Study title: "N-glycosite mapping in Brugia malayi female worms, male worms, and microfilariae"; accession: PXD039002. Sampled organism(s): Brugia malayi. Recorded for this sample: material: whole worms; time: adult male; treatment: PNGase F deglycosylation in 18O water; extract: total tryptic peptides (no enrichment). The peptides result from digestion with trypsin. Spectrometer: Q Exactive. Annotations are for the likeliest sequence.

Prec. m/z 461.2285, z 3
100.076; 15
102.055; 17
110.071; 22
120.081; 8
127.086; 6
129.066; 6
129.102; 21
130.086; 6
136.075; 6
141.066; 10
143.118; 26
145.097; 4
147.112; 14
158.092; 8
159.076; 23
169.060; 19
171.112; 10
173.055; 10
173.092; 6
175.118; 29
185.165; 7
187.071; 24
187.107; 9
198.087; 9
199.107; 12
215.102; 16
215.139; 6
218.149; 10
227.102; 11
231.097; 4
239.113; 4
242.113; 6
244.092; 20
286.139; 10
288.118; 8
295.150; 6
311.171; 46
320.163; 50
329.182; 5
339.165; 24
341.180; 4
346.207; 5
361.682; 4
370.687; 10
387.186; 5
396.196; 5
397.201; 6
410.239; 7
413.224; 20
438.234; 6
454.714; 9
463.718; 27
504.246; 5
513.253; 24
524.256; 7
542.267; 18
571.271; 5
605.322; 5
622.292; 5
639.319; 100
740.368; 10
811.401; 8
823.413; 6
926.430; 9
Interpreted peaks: y1 +R (175.118), y3 +TH (413.224), y4 +E (542.267), y5 +P (639.319), y5++ (320.163), y6 +T (740.368), y6++ (370.687), y7 +A (811.401), y8 +D (926.430), y8++ (463.718), y9++ +V (513.253), b2 +EG (187.071), b3 +G (244.092), b6 +LVD (571.271), y1-NH3 (158.092), y2-NH3 (295.150), y3-NH3 (396.196), y4-H2O (524.256), y5-NH3 (622.292), y6-H2O++ (361.682), y7-H2O++ (397.201), y8-H2O++ (454.714), y9-H2O++ (504.246), b2-H2O (169.060), b4-H2O (339.165), b5-H2O (438.234), a1 (102.055), a2 (159.076), internal-GL-CO (143.118), internal-AT-CO (145.097), internal-GL (171.112), internal-AT (173.092), internal-VD-CO (187.107), internal-TP (199.107), internal-VD (215.102), internal-PE (227.102), internal-ET (231.097), internal-TH (239.113), internal-VDA (286.139), internal-DAT (288.118), internal-VDAT (387.186), immonium H (110.071)
Peptide call: EGGLVDATPETHR
ID confidence: very high, 99%
Modified residues: none
Formula: C57H92N18O22
Monoisotopic mass: 1380.6634 Da
Error: +0.2 ppm
Explained intensity: 75%
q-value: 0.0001
Source protein: ATP synthase-coupling factor 6, mitochondrial (Bma-atp-4, A0A0J9XN77)
Observed mass: 1380.664 Da
Order not shown by the fragments: E1-G2, T11-H12